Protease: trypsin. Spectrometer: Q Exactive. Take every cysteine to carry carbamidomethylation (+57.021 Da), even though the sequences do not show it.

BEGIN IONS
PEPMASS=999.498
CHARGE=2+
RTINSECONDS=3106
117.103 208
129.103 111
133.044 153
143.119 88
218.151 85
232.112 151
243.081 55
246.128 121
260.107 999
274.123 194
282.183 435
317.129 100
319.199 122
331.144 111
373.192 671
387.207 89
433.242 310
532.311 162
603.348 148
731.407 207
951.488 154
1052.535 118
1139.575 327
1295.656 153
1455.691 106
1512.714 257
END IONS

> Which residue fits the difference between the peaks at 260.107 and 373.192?
The two peaks differ by 113.085; this matches leucine or isoleucine (L/I), residue mass 113.084.

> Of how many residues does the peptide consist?
20 residues long.

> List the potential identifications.
VCLLGCGVSTGYGAAVNTAK
Reliability: very strong

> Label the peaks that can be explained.
218.151: y_2
319.199: y_3
433.242: y_4
532.311: y_5
603.348: y_6
731.407: y_8
951.488: y_10
1052.535: y_11
1139.575: y_12
1295.656: y_14
1455.691: y_15
1512.714: y_16
260.107: b_2
373.192: b_3
129.103: y_1-H2O
232.112: a_2
246.128: int. CL-CO
274.123: int. CL
317.129: int. CGV
331.144: int. LGC
387.207: int. CLL
133.044: imm. C(cam)

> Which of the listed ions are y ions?
y2, y3, y4, y5, y6, y8, y10, y11, y12, y14, y15 and y16.

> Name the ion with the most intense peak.
m/z 260.107 represents b_2, namely the first 2 residues (VC), charge 1+.

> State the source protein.
Alcohol dehydrogenase class-3 (ADH5, P19854), residues 169 to 188; the same sequence is also encoded elsewhere (other genes: 1).

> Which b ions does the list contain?
b2 and b3.